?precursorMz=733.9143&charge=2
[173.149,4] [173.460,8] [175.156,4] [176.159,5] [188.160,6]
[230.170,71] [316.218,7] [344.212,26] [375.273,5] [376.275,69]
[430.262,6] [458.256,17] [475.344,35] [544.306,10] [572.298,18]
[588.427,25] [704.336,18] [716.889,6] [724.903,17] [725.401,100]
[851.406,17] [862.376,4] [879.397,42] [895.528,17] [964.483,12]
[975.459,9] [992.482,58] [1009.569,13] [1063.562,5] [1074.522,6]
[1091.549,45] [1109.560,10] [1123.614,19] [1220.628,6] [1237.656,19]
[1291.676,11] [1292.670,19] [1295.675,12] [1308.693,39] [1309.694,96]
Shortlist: {"[TMT6plex]-NNNC[Carbamidomethyl]FLVK[TMT6plex]": "high, 99%"}
Mods: a TMT 6/10/11-plex tag on the N-terminus, carbamidomethylation on C4 and a TMT 6/10/11-plex tag on K8
Calculated monoisotopic mass: 1465.8117 Da
Mass error: +1.6 ppm
Intensity explained: 71%
Bond coverage: 6 of 7
From protein: Large ribosomal subunit protein eL28z (RPL28A, O82204)
Location: 15-22
Neutral mass: 1465.814 Da
Residues the ladder does not order: C4-F5
Fragment assignments:
[173.149,4] [unassigned] [173.460,8] [unassigned] [175.156,4] [unassigned] [176.159,5] [unassigned] [188.160,6] [unassigned]
[230.170,71] [cleaved tag] [316.218,7] [a1] [344.212,26] [b1] [375.273,5] [unassigned] [376.275,69] [y1]
[430.262,6] [a2] [458.256,17] [b2] [475.344,35] [y2] [544.306,10] [a3] [572.298,18] [b3]
[588.427,25] [y3] [704.336,18] [unassigned] [716.889,6] [unassigned] [724.903,17] [precursor-H2O++] [725.401,100] [precursor-NH3++]
[851.406,17] [a5] [862.376,4] [b5-NH3] [879.397,42] [b5] [895.528,17] [y5] [964.483,12] [a6]
[975.459,9] [b6-NH3] [992.482,58] [b6] [1009.569,13] [y6] [1063.562,5] [a7] [1074.522,6] [b7-NH3]
[1091.549,45] [b7] [1109.560,10] [unassigned] [1123.614,19] [y7] [1220.628,6] [unassigned] [1237.656,19] [unassigned]
[1291.676,11] [unassigned] [1292.670,19] [unassigned] [1295.675,12] [unassigned] [1308.693,39] [unassigned] [1309.694,96] [unassigned]

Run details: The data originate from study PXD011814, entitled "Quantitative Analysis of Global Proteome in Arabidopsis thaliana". The sample derives from Arabidopsis thaliana. Enzyme used for proteolysis: trypsin. How were the spectra acquired? On Q Exactive, using HCD.